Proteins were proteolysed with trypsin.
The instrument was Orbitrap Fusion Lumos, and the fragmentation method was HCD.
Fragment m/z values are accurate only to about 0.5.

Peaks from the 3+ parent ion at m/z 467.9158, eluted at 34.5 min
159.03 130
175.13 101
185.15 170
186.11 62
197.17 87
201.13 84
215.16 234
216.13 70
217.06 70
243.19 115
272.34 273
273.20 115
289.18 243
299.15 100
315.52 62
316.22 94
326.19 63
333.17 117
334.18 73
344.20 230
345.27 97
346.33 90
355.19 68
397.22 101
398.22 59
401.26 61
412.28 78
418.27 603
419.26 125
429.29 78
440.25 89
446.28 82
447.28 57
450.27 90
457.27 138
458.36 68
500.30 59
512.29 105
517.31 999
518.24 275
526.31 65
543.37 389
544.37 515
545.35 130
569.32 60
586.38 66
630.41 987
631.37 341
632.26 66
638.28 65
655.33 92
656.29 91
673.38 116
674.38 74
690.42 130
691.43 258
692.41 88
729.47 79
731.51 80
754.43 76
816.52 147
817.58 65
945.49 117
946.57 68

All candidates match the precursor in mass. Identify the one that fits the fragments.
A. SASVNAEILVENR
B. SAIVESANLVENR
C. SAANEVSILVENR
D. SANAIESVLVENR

SANAIESVLVENR, option D.

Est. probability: 99%
Fragment matches:
m/z 175.13: y1
m/z 289.18: y2
m/z 418.27: y3
m/z 517.31: y4
m/z 630.41: y5
m/z 729.47: y6
m/z 816.52: y7
m/z 945.49: y8
m/z 159.03: b2
m/z 344.20: b4
m/z 457.27: b5
m/z 586.38: b6
m/z 673.38: b7
m/z 401.26: y3-NH3
m/z 500.30: y4-NH3
m/z 326.19: b4-H2O
m/z 440.25: b5-NH3
m/z 569.32: b6-NH3
m/z 655.33: b7-H2O
m/z 754.43: b8-H2O
m/z 429.29: a5
m/z 419.26: y3 M+1
m/z 518.24: y4 M+1
m/z 631.37: y5 M+1
m/z 817.58: y7 M+1
m/z 946.57: y8 M+1